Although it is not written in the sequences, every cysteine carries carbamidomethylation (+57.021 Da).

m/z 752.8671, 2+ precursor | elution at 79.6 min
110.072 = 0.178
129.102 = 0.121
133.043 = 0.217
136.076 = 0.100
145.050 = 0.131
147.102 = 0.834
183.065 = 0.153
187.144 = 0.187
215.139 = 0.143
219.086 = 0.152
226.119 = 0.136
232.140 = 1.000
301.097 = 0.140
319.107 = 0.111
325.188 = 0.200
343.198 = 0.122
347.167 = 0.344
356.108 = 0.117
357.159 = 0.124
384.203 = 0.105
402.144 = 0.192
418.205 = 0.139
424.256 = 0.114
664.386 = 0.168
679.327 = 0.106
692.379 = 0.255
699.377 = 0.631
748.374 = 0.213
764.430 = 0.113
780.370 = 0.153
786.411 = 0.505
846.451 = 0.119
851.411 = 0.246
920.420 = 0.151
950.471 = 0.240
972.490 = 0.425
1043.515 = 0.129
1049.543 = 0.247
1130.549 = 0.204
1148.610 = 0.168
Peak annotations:
y2 +GR: 232.14
y3 +N[+0.9840]: 347.17
y4 +A: 418.21
y7 +PAL: 699.38
y8 +S: 786.41
y9 +W: 972.49
y11 +SA: 1130.55
b2 +IT: 215.14
b3-H2O: 357.16
a2: 187.14
internal CSA-H2O: 301.10
internal CSA: 319.11
immonium C(cam): 133.04
Candidate sequences:
1. ITCSAWSPALAN[+0.9840]GR - 99%
Mods: deamidation on N12 | Molecular formula: C64H101N19O21S | Calculated mass: 1503.7140 Da | Share of listed intensity explained: 46% | Protein: Uncharacterized protein (CHLRE_17g728650v5, A0A2K3CQT7) | Observed mass: 1503.720 Da | Order not fixed by the main ion series: I1-T2, S4-A5, P8-L10, G13-R14

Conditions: Organism(s): Chlamydomonas reinhardtii. Cilia isolated by pH shock deciliation and sucrose gradient; RIPA lysis, acetone precipitation, reduction/alkylation, trypsin digestion in SDC; nano-LC C18 (EASY-nLC1200) on Q Exactive HF-X, DDA top 20 HCD; label-free quantification. Recorded for this sample: strain: 21gr (CC-1690, mt+); genotype: wild type; material: cilia. Protease for the digest: trypsin. Fragmentation technique: HCD.